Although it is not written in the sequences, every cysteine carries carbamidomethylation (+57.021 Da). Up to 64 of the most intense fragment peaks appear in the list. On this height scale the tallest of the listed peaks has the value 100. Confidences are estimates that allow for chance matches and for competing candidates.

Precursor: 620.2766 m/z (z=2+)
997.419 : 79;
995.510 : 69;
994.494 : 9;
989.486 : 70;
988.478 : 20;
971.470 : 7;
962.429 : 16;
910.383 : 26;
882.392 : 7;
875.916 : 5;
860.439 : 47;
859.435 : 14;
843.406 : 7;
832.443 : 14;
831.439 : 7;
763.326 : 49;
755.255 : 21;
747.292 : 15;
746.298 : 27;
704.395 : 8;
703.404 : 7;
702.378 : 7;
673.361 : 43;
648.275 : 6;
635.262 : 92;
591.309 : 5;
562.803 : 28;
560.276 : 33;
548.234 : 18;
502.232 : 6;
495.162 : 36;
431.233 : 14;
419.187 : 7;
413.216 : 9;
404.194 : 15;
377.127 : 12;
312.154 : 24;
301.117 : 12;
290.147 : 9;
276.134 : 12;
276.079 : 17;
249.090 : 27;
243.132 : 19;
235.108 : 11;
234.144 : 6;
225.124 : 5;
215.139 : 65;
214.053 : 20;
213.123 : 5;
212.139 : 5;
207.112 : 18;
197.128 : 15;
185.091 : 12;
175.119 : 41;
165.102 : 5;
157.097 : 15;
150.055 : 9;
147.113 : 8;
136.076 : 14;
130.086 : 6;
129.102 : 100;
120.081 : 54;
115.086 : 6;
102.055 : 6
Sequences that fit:
  ELSFQSEEDR (prob. 0.99)
Modified residues: none
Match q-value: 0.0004
Neutral mass: 1238.539 Da
Order not fixed by the main ion series: E1-L2
Explained peaks: y5+ 635.262, y8+ 997.419, a2+ 215.139, Imm-F 120.081, y6+ 763.326, y1+ 175.119, y6-NH3+ 746.298, y7+ 910.383, b3-H2O+ 312.154, b2+ 243.132, y4+ 548.234, y2+ 290.147, y3+ 419.187, a1+ 102.055, b2-H2O+ 225.124
Probable co-eluting peptide: TM[+15.9949]EWIEQQR/2 at m/z 618.79, with b2+ 249.090, y3+ 431.233, y4+ 560.276, y5+ 673.361, y6+ 859.435, y7+ 988.478

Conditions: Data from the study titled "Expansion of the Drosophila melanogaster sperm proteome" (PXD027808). Species of origin: Drosophila melanogaster. Sample details: strain: w1118; material: sperm from seminal vesicles; time: 7 days old; medium: cornmeal medium. Peptides were generated by digestion with trypsin. MS used: Q Exactive.